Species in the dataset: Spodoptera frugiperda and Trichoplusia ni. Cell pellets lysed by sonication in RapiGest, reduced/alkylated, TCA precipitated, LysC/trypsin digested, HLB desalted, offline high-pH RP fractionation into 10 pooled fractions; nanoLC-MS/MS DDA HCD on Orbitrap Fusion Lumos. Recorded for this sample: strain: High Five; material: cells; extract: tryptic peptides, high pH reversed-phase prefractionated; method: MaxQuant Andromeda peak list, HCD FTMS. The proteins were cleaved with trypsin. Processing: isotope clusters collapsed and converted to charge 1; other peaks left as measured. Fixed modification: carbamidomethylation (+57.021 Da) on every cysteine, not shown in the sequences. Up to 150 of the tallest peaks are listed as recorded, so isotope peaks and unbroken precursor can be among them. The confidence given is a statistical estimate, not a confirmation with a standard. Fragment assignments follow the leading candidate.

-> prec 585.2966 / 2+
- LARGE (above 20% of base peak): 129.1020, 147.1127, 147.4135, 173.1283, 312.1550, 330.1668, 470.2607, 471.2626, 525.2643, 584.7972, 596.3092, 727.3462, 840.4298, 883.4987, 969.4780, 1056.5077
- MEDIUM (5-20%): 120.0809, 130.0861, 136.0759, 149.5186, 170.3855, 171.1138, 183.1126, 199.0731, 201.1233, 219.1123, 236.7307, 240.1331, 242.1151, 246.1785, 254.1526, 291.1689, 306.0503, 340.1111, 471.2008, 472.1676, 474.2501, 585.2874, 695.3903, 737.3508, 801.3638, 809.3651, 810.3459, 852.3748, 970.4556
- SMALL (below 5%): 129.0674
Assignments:
- 147.1127: y1 +K
- 291.1689: y3 +GS
- 525.2643: y5 +SF
- 596.3092: y6 +A
- 727.3462: y7 +M
- 840.4298: y8 +I
- 969.4780: y9 +E
- 1056.5077: y10 +S
- 201.1233: b2 +IS
- 330.1668: b3 +E
- 129.1020: y1-H2O
- 130.0861: y1-NH3
- 183.1126: b2-H2O
- 312.1550: b3-H2O
- 173.1283: a2
- 120.0809: imm. F
Leading candidate: ISEIMASFGSK
P(correct): 99%
Runners-up: none
Modifications: none | Calculated mass: 1168.5798 Da | Intensity explained: 56% | Backbone bonds with an ion: 8 of 10 | Order not shown by the fragments: S7-F8, G9-S10